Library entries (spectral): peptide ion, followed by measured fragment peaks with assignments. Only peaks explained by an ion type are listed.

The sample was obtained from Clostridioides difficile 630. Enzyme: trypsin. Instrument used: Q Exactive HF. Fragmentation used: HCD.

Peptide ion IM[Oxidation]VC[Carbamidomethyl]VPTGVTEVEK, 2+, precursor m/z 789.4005
129.102 / 15 y1-H2O
130.087 / 8 y1-NH3
133.043 / 4 immonium C(cam)
147.113 / 15 y1
197.129 / 8 b2-CH4SO
261.127 / 50 b2
296.197 / 3 b3-CH4SO
355.196 / 7 internal VPTG
359.173 / 3 internal VC[Carbamidomethyl]V
360.196 / 20 b3
407.141 / 7 internal M[Oxidation]VC[Carbamidomethyl]
492.232 / 5 a4
506.210 / 2 internal M[Oxidation]VC[Carbamidomethyl]V
520.225 / 12 b4
555.297 / 6 b5-CH4SO
585.286 / 11 internal PTGVTE
591.299 / 2 a5
605.316 / 13 y5
619.289 / 2 b5
757.395 / 2 precursor-CH4SO²⁺
761.404 / 7 y7
862.446 / 2 y8
941.496 / 6 y9-H2O
959.504 / 100 y9
1058.576 / 14 y10
1218.601 / 17 y11
1317.673 / 24 y12
Probability correct: 99%

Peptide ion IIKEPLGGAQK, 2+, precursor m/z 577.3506
129.103 / 75 y1-H2O
130.086 / 2 y1-NH3
147.113 / 4 y1
199.181 / 48 a2
227.175 / 10 b2
242.187 / 7 internal IK
257.160 / 2 y2-H2O
258.145 / 8 y2-NH3
275.171 / 4 y2
335.697 / 6 y7²⁺
346.207 / 2 y3
353.219 / 1 internal IKE-H2O
355.271 / 2 b3
371.230 / 5 internal IKE
396.224 / 5 internal PLGGA
403.231 / 4 y4
455.755 / 1 y9-NH3²⁺
460.251 / 16 y5
464.267 / 20 y9²⁺
466.303 / 4 b4-H2O
484.315 / 17 b4
520.808 / 2 y10²⁺
524.284 / 6 internal PLGGAQ
573.335 / 6 y6
670.389 / 100 y7
781.420 / 18 y8-H2O
799.432 / 33 y8
909.512 / 1 y9-H2O
927.526 / 45 y9
1040.609 / 2 y10
Probability correct: 99%

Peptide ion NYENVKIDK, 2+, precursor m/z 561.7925
102.055 / 7 immonium E
129.103 / 78 y1-H2O
130.087 / 24 y1-NH3
136.076 / 74 immonium Y
147.113 / 39 y1
228.170 / 5 internal VK
244.093 / 8 internal EN
244.129 / 10 y2-H2O
250.119 / 100 a2
261.087 / 6 b2-NH3
265.118 / 6 internal YE-CO
278.113 / 19 b2
293.113 / 4 internal YE
343.161 / 7 internal ENV
357.214 / 8 y3-H2O
390.131 / 6 b3-NH3
407.156 / 15 b3
414.234 / 3 y7-H2O²⁺
455.297 / 7 internal NVKI
503.320 / 21 y4
504.775 / 11 y8²⁺
602.384 / 8 y5
716.431 / 32 y6
827.467 / 17 y7-H2O
828.453 / 7 y7-NH3
845.471 / 52 y7
1008.535 / 8 y8
Probability correct: 99%

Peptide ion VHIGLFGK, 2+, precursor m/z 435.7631
110.072 / 24 immonium H
120.081 / 23 immonium F
129.103 / 18 y1-H2O
130.087 / 10 y1-NH3
143.118 / 100 internal IG-CO
147.113 / 10 y1
171.113 / 41 internal IG
186.124 / 6 y2-H2O
187.108 / 2 y2-NH3
204.136 / 15 y2
209.140 / 9 a2
223.156 / 9 internal HI-CO
237.135 / 36 b2
251.151 / 5 internal HI
261.160 / 81 y5²⁺
284.197 / 6 internal IGL
308.170 / 1 internal HIG
318.183 / 2 internal GLF
350.218 / 6 b3
351.202 / 15 y3
375.203 / 2 internal GLFG
386.229 / 21 y7²⁺
407.241 / 2 b4
421.256 / 3 internal HIGL
464.285 / 2 y4
492.329 / 2 a5
520.323 / 2 b5
521.309 / 19 y5
634.393 / 23 y6
771.453 / 2 y7
Probability correct: 99%

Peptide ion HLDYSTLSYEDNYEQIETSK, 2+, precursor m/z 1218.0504
110.072 / 88 immonium H
129.103 / 21 y1-H2O
130.087 / 7 y1-NH3
136.076 / 14 immonium Y
147.113 / 11 y1
223.156 / 92 a2
234.145 / 13 y2
251.151 / 100 b2
335.194 / 41 y3
348.168 / 50 b3-H2O
366.178 / 31 b3
464.237 / 29 y4
529.241 / 14 b4
577.324 / 10 y5
616.274 / 8 b5
705.380 / 8 y6
812.403 / 9 b7-H2O
830.411 / 14 b7
834.421 / 9 y7
1324.573 / 8 b11
Probability correct: 99%

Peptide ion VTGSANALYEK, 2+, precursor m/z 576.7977
129.103 / 28 y1-H2O
130.087 / 21 y1-NH3
136.076 / 26 immonium Y
147.113 / 28 y1
173.129 / 92 a2
183.112 / 10 b2-H2O
201.124 / 48 b2
240.135 / 17 b3-H2O
258.145 / 10 b3
276.155 / 13 y2
299.171 / 5 internal NAL
345.175 / 10 b4
439.219 / 47 y3
552.304 / 19 y4
623.339 / 19 y5
737.383 / 30 y6
808.421 / 25 y7
895.452 / 20 y8
934.465 / 9 y9-H2O
952.472 / 100 y9
1053.521 / 40 y10
Probability correct: 99%